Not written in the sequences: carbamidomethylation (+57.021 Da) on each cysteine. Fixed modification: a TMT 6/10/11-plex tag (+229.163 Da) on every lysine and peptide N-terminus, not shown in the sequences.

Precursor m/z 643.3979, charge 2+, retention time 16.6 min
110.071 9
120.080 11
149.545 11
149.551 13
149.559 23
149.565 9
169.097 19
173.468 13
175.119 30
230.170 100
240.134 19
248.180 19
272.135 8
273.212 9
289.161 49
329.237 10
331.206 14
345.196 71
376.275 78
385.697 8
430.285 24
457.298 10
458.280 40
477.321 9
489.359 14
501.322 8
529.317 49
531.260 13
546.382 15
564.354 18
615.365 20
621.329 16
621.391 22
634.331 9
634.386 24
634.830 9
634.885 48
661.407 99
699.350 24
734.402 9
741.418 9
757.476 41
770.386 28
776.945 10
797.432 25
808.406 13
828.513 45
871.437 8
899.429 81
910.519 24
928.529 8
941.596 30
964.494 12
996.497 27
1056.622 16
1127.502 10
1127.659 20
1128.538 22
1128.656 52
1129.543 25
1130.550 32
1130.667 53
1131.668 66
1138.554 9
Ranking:
1. DIANPGIK - 95%
Formula: C52[13C]8H102N12[15N]2O16
Matched intensity: 38%
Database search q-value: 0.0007
Source protein: mRNA-capping enzyme subunit alpha (CTHT_0023020, G0S4P1)
Residues: 654-661
Assigned peaks:
ion	m/z
cleaved tag	230.170
b1	345.196
y1	376.275
a2	430.285
b2	458.280
y2	489.359
a3	501.322
b3	529.317
y3	546.382
precursor-H2O++	634.386
precursor-NH3++	634.885
y5	757.476
b6	797.432
y6	828.513
b7	910.519
y7	941.596

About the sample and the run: Sampled organism(s): Thermochaetoides thermophila. Proteins were subjected to digestion with trypsin. For these measurements the instrument was Q Exactive Plus and fragmentation was done by HCD.